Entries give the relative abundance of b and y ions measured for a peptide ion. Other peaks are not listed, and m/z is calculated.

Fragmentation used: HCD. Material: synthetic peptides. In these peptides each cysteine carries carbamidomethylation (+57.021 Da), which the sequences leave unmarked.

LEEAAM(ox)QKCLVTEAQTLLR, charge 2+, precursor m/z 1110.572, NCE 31
175.119	266	y(1)
243.134	166	b(2)
288.203	109	y(2)
372.177	174	b(3)
401.287	130	y(3)
443.214	135	b(4)
502.335	103	y(4)
514.251	190	b(5)
630.393	109	y(5)
661.286	134	b(6)
701.430	427	y(6)
716.403	84	y(12)²⁺
780.432	48	y(13)²⁺
789.345	143	b(7)
830.473	255	y(7)
853.950	272	y(14)²⁺
889.469	259	y(15)²⁺
917.440	80	b(8)
924.987	375	y(16)²⁺
931.521	999	y(8)
989.508	369	y(17)²⁺
1030.589	568	y(9)
1077.470	50	b(9)
1143.673	413	y(10)
1190.554	50	b(10)
1289.623	91	b(11)
1303.704	932	y(11)
1431.799	367	y(12)
1559.857	190	y(13)

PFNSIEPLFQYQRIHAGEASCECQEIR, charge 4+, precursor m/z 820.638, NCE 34
175.119	503	y(1)
245.128	999	b(2)
288.203	581	y(2)
353.171	34	y(5)²⁺
359.171	678	b(3)
417.246	159	y(3)
446.203	430	b(4)
497.708	71	y(7)²⁺
545.304	226	y(4)
559.287	101	b(5)
624.325	26	b(15)³⁺
688.330	388	b(6)
705.335	589	y(5)
710.025	58	b(18)³⁺
733.704	27	b(19)³⁺
773.822	128	y(13)²⁺
785.383	91	b(7)
830.364	35	y(14)²⁺
834.377	465	y(6)
859.073	65	b(22)³⁺
864.741	382	y(21)³⁺
867.454	39	b(14)²⁺
898.467	94	b(8)
907.755	50	y(22)³⁺
908.415	163	y(15)²⁺
935.984	47	b(15)²⁺
945.450	49	y(23)³⁺
971.502	55	b(16)²⁺
972.444	187	y(16)²⁺
974.461	35	y(24)³⁺
994.408	410	y(7)
1053.976	365	y(17)²⁺
1061.498	40	y(26)³⁺
1081.440	481	y(8)
1118.005	355	y(18)²⁺
1152.477	325	y(9)
1191.539	422	y(19)²⁺
1248.081	94	y(20)²⁺
1281.520	75	y(10)
1288.105	168	b(22)²⁺
1296.608	908	y(21)²⁺
1338.541	293	y(11)
1361.129	266	y(22)²⁺
1409.578	188	y(12)
1417.671	42	y(23)²⁺
1461.187	36	y(24)²⁺
1546.637	55	y(13)

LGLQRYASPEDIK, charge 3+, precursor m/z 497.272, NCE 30
147.113	424	y(1)
171.113	137	b(2)
260.197	467	y(2)
301.163	50	y(5)²⁺
375.224	62	y(3)
445.248	24	b(8)²⁺
601.319	190	y(5)
603.809	178	y(10)²⁺
660.351	254	y(11)²⁺
672.351	44	b(12)²⁺
688.351	97	y(6)
688.862	999	y(12)²⁺
759.388	67	y(7)
802.457	35	b(7)
889.489	93	b(8)

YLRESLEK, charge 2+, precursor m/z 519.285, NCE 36
147.113	999	y(1)
276.155	217	y(2)
277.155	105	b(2)
325.169	57	b(5)²⁺
381.211	11	y(6)²⁺
381.711	12	b(6)²⁺
389.239	40	y(3)
433.256	196	b(3)
437.753	48	y(7)²⁺
446.232	5	b(7)²⁺
476.271	57	y(4)
562.298	136	b(4)
605.314	54	y(5)
649.330	719	b(5)
761.415	157	y(6)
762.414	827	b(6)
874.499	97	y(7)
891.457	782	b(7)

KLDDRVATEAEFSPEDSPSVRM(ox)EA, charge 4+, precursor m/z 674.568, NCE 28
357.213	42	b(3)
366.133	38	y(3)
403.197	596	y(7)²⁺
446.713	92	y(8)²⁺
514.772	62	b(9)²⁺
522.234	91	y(4)
550.291	120	b(10)²⁺
614.812	407	b(11)²⁺
617.274	295	y(11)²⁺
621.302	100	y(5)
630.962	46	b(17)³⁺
688.346	334	b(12)²⁺
708.334	182	y(6)
731.862	999	b(13)²⁺
805.387	571	y(7)
892.419	113	y(8)
902.423	205	b(16)²⁺
945.939	106	b(17)²⁺
1007.446	148	y(9)
1233.542	47	y(11)